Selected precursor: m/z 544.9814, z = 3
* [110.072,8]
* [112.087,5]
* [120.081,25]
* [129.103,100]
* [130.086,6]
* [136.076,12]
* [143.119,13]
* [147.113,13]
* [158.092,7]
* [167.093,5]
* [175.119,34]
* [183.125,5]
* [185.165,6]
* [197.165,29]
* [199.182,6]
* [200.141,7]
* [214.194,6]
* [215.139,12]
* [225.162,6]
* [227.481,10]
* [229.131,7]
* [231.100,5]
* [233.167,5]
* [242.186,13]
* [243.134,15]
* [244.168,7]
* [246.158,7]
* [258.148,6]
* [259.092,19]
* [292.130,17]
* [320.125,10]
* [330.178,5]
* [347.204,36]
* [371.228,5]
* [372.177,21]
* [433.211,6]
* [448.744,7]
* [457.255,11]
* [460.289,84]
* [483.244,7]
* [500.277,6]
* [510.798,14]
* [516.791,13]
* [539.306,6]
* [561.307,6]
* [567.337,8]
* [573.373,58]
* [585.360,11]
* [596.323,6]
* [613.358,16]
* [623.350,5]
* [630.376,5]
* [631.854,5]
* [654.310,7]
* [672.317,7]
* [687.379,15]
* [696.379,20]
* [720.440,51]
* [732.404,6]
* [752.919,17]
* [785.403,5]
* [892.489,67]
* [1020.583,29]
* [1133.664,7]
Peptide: KIEEIKD(cam)FLLTAR [strong]
Elemental formula: C74H125N19O22; Precursor mass error: -1.4 ppm; Intensity explained: 71%; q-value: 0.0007; Protein: Large ribosomal subunit protein eL38 (RPL38, P63173); Protein's organism: Homo sapiens; Precursor neutral mass: 1631.922 Da; Order taken from the database: none
Assignments:
112.087,imm R-NH3
120.081,imm F
158.092,y1-NH3
175.119,y1
214.194,a2
215.139,internal LT
225.162,b2-NH3
229.131,y2-NH3
242.186,b2
243.134,internal IE
246.158,y2
259.092,internal EE
292.130,internal D(cam)F-CO
320.125,internal D(cam)F
330.178,y3-NH3
347.204,y3
371.228,b3
372.177,internal IEE
433.211,internal D(cam)FL
448.744,b7-NH3^2
457.255,b7^2
460.289,y4
483.244,b4-NH3
500.277,b4
510.798,y8^2
539.306,precursor-NH3^3
561.307,internal IKD(cam)F
567.337,y9^2
573.373,y5
585.360,a5
596.323,b5-NH3
613.358,b5
623.350,y10-NH3^2
631.854,y10^2
687.379,y11-H2O^2
696.379,y11^2
720.440,y6
752.919,y12^2
892.489,y7
1020.583,y8
1133.664,y9

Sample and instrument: Sample source (organism): Homo sapiens. enzyme=trypsin. Spectra from Q Exactive HF, fragmentation method HCD.